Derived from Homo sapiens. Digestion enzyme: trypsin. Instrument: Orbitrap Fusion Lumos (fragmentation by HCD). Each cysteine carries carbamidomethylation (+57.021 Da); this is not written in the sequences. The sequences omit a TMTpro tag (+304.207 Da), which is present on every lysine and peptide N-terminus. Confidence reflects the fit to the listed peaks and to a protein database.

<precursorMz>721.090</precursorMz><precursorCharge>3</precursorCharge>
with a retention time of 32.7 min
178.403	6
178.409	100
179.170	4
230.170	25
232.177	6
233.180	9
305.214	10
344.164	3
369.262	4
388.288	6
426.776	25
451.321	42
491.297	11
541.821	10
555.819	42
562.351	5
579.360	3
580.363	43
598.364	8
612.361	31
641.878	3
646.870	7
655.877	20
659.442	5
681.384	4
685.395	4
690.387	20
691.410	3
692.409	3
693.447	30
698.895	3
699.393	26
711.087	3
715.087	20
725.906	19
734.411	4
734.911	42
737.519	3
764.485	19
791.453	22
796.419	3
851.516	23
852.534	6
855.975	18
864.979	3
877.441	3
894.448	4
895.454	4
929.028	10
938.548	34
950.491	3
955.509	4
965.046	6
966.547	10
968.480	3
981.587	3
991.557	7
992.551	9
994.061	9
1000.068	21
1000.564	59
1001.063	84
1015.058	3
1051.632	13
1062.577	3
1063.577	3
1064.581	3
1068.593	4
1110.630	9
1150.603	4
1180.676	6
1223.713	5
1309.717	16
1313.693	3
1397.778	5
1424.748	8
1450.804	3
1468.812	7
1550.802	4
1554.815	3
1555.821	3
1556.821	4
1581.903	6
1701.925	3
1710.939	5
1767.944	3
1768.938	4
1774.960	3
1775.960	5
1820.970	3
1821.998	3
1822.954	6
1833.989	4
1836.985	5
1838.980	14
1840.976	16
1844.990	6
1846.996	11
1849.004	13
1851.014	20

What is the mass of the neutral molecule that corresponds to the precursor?
First m/z − 1.00728, then × 3: 2160.248 Da.

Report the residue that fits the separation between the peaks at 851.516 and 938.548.
Peak-to-peak difference 87.032; matches serine (S), residue mass 87.032.

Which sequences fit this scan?
1. KDEELSSALEK (firm)

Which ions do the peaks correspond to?
451.32: y1
580.36: y2
693.45: y3
764.49: y4
851.52: y5
938.55: y6
1051.63: y7
1180.68: y8
1309.72: y9
1424.75: y10
737.52: b1
369.26: b1^2
426.78: b2^2
981.59: b3
491.30: b3^2
1110.63: b4
555.82: b4^2
1223.71: b5
612.36: b5^2
655.88: b6^2
1397.78: b7
699.39: b7^2
1468.81: b8
734.91: b8^2
1581.90: b9
791.45: b9^2
1710.94: b10
855.98: b10^2
562.35: y2-H2O
646.87: b6-H2O^2
690.39: b7-H2O^2
1450.80: b8-H2O
725.91: b8-H2O^2
715.09: parent-H2O^3
305.21: whole tag

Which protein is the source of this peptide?
Tumor susceptibility gene 101 protein (TSG101, Q99816), residues 294 to 304.